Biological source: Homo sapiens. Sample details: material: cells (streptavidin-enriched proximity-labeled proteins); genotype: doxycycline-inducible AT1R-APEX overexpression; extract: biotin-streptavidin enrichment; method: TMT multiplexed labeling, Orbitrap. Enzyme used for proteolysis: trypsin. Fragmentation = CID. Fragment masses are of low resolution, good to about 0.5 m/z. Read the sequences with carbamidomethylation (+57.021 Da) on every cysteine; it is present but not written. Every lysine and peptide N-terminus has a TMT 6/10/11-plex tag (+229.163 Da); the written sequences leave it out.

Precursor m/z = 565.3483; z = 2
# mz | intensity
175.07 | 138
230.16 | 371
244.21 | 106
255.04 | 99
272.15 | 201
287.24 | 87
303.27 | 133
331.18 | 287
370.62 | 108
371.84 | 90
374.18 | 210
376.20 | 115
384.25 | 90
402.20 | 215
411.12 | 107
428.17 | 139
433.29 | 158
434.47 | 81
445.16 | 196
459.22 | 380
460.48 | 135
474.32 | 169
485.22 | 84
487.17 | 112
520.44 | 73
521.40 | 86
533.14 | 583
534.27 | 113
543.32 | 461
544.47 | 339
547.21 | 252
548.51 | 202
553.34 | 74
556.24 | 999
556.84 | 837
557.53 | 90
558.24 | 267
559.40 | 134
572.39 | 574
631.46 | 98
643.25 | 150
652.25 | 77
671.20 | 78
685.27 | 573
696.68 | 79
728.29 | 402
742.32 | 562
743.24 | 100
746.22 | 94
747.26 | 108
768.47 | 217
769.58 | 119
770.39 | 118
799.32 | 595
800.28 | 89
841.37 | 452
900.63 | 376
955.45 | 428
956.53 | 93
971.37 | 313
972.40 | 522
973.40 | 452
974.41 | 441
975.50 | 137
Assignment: TAGIIGVNR (high)
PTMs: only the fixed ones | Calculated monoisotopic mass: 1128.6818 Da | Mass error: +0.2 ppm | Share of listed intensity explained: 39% | Cleavages seen: 8 of 8 | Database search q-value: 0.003 | From protein: Clathrin heavy chain 1 (CLTC, Q00610) | Location: 312-320 | Species: Homo sapiens | Measured neutral mass: 1128.682 Da | Peptide ends: one end was not made by the enzyme
Explained peaks:
556.24  p-H2O++
799.32  y8
685.27  b5
742.32  b6
841.37  b7
955.45  b8
728.29  y7
459.22  b3
331.18  b1
558.24  y5
402.20  b2
374.18  a2
445.16  y4
175.07  y1
743.24  b6 13C
956.53  b8 13C
800.28  y8 13C
671.20  y6